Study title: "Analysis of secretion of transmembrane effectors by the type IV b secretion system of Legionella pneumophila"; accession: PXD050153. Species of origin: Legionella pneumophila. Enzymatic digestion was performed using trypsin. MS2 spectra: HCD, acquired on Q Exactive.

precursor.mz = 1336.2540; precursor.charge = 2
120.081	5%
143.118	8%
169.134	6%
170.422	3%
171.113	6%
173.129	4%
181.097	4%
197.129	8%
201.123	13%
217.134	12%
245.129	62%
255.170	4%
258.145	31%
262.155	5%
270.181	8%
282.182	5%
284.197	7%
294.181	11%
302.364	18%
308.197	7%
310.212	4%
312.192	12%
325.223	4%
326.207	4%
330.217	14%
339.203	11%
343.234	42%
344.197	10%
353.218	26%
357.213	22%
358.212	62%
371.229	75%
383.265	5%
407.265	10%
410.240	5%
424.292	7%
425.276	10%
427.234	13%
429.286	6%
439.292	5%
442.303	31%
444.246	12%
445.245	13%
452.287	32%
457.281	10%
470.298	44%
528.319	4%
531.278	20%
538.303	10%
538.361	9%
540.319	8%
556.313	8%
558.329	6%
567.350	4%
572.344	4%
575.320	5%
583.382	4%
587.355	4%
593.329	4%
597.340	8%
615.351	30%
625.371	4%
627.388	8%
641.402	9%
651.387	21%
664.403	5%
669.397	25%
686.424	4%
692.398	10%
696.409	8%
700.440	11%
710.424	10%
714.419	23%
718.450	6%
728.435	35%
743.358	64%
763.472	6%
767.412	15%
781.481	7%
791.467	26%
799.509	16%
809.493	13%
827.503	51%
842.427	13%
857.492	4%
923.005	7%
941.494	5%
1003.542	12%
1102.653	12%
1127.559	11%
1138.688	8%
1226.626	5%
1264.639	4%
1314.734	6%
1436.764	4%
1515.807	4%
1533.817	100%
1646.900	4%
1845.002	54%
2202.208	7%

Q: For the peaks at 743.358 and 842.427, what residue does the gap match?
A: That is a gap of 99.069, so it matches valine (V) (residue mass 99.068).

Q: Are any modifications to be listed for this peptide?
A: Modifications to report: none.

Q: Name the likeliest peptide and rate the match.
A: SLGIVPFIPTIPPIVGEVVPDSPAEK
Conf.: 99%
Also possible: none

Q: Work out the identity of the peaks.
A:
120.08: immonium F
143.12: int. LG-28
169.13: int. VP-28
171.11: int. LG
173.13: a2
197.13: int. VP
201.12: b2
217.13: int. PF-28
245.13: int. PF
258.15: b3
270.18: int. GIV
284.20: int. LGI
294.18: int. IPT-18
308.20: int. IPP
310.21: int. IVP
312.19: int. IPT
343.23: a4
344.20: int. VPF
353.22: b4-18
358.21: int. PFI
371.23: b4
383.27: int. LGIV
407.27: int. PPIV
425.28: int. IPTI
442.30: a5
444.25: y4
452.29: b5-18
457.28: int. IVPF
470.30: b5
531.28: y5
556.31: int. PFIPT
567.35: b6
593.33: int. PPIVGE
669.40: int. PFIPTI
686.42: a7
696.41: b7-18
714.42: b7
743.36: y7
767.41: y15^2
799.51: a8
809.49: b8-18
827.50: b8
842.43: y8
923.01: y18^2
941.49: y9
1127.56: y11
1138.69: b11
1226.63: y12
1436.76: y14
1515.81: y15-18
1533.82: y15
1646.90: y16
1845.00: y18
2202.21: y21

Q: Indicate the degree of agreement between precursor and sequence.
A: Calc. m/z 1336.2515, error +1.9 ppm.